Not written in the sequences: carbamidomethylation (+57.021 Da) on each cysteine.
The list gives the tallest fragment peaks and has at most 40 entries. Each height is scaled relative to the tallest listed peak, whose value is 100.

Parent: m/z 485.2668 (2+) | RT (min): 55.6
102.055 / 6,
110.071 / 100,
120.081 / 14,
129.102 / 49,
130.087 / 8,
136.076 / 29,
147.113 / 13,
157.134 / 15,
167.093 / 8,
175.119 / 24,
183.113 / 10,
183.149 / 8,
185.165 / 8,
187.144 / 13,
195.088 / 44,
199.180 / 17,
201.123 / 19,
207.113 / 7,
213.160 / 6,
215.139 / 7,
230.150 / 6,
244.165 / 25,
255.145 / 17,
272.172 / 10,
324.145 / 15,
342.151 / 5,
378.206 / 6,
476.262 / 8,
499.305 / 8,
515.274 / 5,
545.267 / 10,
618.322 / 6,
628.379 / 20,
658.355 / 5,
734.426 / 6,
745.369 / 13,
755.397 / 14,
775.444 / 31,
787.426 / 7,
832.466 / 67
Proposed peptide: HGFGSVLPR, 99%
Molecular formula: C44H68N14O11 | Matched intensity: 55% | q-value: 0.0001 | Source protein: Uncharacterized protein (DPMN_064099, A0A9D4CC58) | Location: 121-129 | Precursor neutral mass: 968.519 Da
What each peak is: 110.071 -> immonium H, 120.081 -> immonium F, 167.093 -> a2, 175.119 -> y1, 185.165 -> internal VL-28, 195.088 -> b2, 213.160 -> internal VL, 255.145 -> y2-17, 272.172 -> y2, 324.145 -> b3-18, 342.151 -> b3, 476.262 -> p-18(2+), 628.379 -> y6, 775.444 -> y7, 832.466 -> y8

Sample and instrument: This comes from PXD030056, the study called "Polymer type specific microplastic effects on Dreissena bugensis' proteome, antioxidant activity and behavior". Source organism: Dreissena rostriformis bugensis. Recorded for this sample: material: digestive gland. The protease here was trypsin. MS used: Q Exactive HF-X.